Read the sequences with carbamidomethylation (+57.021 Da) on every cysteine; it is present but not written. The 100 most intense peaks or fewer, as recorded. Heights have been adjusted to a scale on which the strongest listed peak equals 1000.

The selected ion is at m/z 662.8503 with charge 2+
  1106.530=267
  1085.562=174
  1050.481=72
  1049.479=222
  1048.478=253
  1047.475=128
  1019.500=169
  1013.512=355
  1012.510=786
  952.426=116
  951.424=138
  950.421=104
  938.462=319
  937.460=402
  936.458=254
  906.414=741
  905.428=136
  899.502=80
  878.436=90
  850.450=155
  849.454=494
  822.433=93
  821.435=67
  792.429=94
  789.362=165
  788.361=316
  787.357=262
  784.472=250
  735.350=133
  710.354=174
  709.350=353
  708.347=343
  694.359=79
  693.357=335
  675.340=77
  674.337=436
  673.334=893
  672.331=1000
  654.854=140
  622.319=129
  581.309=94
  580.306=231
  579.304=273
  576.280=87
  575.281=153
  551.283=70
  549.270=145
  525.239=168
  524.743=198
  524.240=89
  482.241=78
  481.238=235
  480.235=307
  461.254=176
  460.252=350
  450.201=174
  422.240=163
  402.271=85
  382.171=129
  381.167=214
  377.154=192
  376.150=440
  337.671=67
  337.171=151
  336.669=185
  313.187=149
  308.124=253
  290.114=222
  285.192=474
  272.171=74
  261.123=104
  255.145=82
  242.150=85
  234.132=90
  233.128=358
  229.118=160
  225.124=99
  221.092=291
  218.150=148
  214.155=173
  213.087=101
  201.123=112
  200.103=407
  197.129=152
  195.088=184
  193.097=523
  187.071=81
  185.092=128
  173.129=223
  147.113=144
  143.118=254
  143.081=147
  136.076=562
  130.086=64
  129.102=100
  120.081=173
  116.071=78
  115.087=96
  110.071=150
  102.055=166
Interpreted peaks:
- 147.113: y1 +K
- 218.150: y2 +A
- 422.240: y4 +FG
- 551.283: y5 +E
- 622.319: y6 +A
- 693.357: y7 +A
- 792.429: y8 +V
- 849.454: y9 +G
- 1012.510: y10 +Y
- 143.081: b2 +AA
- 200.103: b3 +G
- 313.187: b4 +I
- 129.102: y1-18
- 130.086: y1-17
- 201.123: y2-17
- 115.087: a2
- 285.192: a4
- 242.150: int AGI
- 102.055: imm E
- 120.081: imm F
- 136.076: imm Y
- 694.359: y7 isotope
- 850.450: y9 isotope
- 1013.512: y10 isotope
Peptide matches:
1) AAGIYGVAAEFGAK, confident, 99%
Modifications: none; Calculated monoisotopic mass: 1323.6823 Da; Cleavages seen: 11 of 13; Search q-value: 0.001

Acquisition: The protein sample was treated with trypsin for digestion. Mass spectrometer Orbitrap Exploris 480, fragmentation HCD.